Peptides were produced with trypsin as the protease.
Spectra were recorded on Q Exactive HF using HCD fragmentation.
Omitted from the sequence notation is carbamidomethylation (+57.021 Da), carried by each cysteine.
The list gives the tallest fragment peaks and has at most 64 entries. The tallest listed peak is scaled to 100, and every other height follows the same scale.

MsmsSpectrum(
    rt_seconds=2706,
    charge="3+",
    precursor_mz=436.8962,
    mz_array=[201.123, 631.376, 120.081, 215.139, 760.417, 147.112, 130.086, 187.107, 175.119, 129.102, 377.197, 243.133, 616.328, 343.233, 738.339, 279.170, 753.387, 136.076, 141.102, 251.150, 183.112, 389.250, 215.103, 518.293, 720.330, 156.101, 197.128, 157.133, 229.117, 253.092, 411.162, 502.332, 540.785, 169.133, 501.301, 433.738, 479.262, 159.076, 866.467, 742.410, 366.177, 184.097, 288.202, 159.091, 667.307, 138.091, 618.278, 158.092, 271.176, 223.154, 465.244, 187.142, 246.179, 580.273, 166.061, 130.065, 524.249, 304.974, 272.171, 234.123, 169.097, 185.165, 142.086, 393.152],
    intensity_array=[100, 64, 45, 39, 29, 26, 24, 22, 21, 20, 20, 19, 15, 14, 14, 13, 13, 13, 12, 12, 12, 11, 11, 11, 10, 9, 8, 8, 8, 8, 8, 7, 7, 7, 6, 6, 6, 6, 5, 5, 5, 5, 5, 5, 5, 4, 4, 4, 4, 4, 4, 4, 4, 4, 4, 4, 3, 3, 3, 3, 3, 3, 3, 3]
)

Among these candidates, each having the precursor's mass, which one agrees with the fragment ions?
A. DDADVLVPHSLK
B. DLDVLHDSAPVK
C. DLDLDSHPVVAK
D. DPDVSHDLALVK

B, namely DLDVLHDSAPVK. Matched b and y ions by option: 1 for A, 11 for B, 3 for C and 2 for D.

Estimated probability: 0.99
Annotated peaks: 147.11: y1, 246.18: y2, 343.23: y3, 501.30: y5, 616.33: y6, 753.39: y7, 377.20: y7^2, 866.47: y8, 433.74: y8^2, 540.79: y10^2, 229.12: b2, 129.10: y1-H2O, 130.09: y1-NH3, 201.12: a2, 366.18: int. LHD, 411.16: int. HDSA, 465.24: int. DVLH